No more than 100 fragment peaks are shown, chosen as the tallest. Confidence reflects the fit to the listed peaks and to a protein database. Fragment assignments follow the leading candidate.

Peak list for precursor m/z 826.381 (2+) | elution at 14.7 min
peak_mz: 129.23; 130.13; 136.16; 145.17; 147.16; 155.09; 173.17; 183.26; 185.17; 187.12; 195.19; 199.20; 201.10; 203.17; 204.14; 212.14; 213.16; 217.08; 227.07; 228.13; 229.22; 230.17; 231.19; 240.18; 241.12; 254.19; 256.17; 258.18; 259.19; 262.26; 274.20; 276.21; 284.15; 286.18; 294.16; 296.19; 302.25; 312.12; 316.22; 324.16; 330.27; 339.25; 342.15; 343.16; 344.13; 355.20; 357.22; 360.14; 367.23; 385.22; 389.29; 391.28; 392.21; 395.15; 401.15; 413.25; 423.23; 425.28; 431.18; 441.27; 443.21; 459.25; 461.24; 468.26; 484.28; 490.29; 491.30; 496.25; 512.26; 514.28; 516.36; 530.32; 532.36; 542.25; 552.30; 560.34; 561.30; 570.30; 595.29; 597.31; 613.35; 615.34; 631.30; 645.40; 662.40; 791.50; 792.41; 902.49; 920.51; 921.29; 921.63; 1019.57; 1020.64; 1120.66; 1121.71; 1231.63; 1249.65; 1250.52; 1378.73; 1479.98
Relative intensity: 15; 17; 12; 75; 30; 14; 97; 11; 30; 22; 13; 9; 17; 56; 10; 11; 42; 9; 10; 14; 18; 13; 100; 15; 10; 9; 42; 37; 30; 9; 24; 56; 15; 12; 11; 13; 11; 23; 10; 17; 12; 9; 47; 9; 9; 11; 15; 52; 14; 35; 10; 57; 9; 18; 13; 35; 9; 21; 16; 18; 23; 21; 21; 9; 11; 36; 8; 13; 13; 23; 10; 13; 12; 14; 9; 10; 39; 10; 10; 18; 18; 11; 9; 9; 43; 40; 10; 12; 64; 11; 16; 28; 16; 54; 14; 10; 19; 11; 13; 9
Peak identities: y1 +K (147.16), y2 +E (276.21), y3 +D (391.28), y4 +V (490.29), y5 +A (561.30), y6 +T (662.40), y7 +E (791.50), y8 +E (920.51), y9 +V (1019.57), y10 +T (1120.66), y11 +E (1249.65), y12 +E (1378.73), b2 +TA (173.17), b3 +T (274.20), b5 +EE (532.36), y1-NH3 (130.13), y2-H2O (258.18), y6-NH3 (645.40), y8-H2O (902.49), y11-H2O (1231.63), b2-H2O (155.09), b3-H2O (256.17), b4-H2O (385.22), b5-H2O (514.28), b6-H2O (615.34), a2 (145.17), y3 M+1 (392.21), y4 M+1 (491.30), y7 M+1 (792.41), y9 M+1 (1020.64), y10 M+1 (1121.71), y11 M+1 (1250.52)
Best candidate: TATEETVEETAVDEK - 0.99
PTMs: none
Matched intensity: 45%
Bond coverage: 13 of 14
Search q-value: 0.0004
From protein: Zinc finger RNA-binding protein isoform X1 (552046, A0A7M7GMW9)
Protein positions: 394-408
Precursor neutral mass: 1650.747 Da
Residues the ladder does not order: T1-A2

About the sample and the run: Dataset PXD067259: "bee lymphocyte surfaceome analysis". Biological source: Apis mellifera. Experimental condition: material: hemocytes; extract: cell-surface tryptic shaving peptides. The proteins had been digested by trypsin. The instrument was Orbitrap Exploris 240, and the fragmentation method was HCD. Expect fragment mass errors of up to 0.5 m/z.